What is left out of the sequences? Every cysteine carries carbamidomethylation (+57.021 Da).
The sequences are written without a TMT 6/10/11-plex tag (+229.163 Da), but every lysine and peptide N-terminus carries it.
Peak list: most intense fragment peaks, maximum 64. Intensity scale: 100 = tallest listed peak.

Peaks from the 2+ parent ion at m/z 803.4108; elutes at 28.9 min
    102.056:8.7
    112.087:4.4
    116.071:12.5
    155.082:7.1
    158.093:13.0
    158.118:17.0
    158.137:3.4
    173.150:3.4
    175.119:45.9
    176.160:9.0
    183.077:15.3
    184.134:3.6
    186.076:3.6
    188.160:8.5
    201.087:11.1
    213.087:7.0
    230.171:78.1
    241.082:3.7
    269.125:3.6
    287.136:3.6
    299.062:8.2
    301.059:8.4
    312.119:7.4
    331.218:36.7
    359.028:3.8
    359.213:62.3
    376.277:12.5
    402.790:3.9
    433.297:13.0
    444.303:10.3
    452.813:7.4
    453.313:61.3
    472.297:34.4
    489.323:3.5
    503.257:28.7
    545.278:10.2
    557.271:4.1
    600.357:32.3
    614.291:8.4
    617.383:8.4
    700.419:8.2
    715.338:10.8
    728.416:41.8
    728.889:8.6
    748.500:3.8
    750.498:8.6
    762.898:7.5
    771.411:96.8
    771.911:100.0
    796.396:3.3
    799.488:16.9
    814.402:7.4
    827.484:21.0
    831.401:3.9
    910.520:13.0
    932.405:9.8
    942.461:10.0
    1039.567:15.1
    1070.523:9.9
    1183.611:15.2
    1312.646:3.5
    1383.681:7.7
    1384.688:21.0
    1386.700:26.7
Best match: ELQQVM(ox)EAQER - firm, 99%
Modifications: oxidation on M6 | Elemental formula: C63[13C]4H113N18[15N]O24S | Calculated mass: 1604.8031 Da | Precursor mass error: +2.4 ppm | Bonds covered: 7 of 10 | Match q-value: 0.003 | Protein match: Guanylate-binding protein 7 (Gbp7, Q91Z40) | Taxon: Mus musculus | Observed mass: 1604.807 Da
Labelled peaks: [(175.119, "y1"), (503.257, "y4"), (359.213, "b1"), (472.297, "b2"), (600.357, "b3"), (728.416, "b4"), (827.484, "b5"), (158.093, "y1-NH3"), (287.136, "y2-NH3"), (614.291, "y5-H2O"), (715.338, "y6-CH4SO"), (814.402, "y7-CH4SO"), (942.461, "y8-CH4SO"), (1070.523, "y9-CH4SO"), (1183.611, "y10-CH4SO"), (910.520, "b6-CH4SO"), (1039.567, "b7-CH4SO"), (331.218, "a1"), (444.303, "a2"), (700.419, "a4"), (799.488, "a5"), (771.411, "precursor-CH4SO²⁺"), (102.056, "Imm-E"), (112.087, "Imm-R-NH3"), (230.171, "intact tag"), (771.911, "precursor-CH4SO²⁺ M+1")]

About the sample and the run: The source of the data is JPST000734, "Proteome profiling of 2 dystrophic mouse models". In terms of species, the sample is from Mus musculus. The sample: strain: C57BL/6 background; material: tibialis anterior muscle; health: mixed: healthy and Duchenne muscular dystrophy models; time: 16 weeks of age; multiplexed genotypes: wild type, mdx, mdx52 (3 mice each); fraction: IEF fraction 31. Digest: trypsin. Measured on Q Exactive (HCD).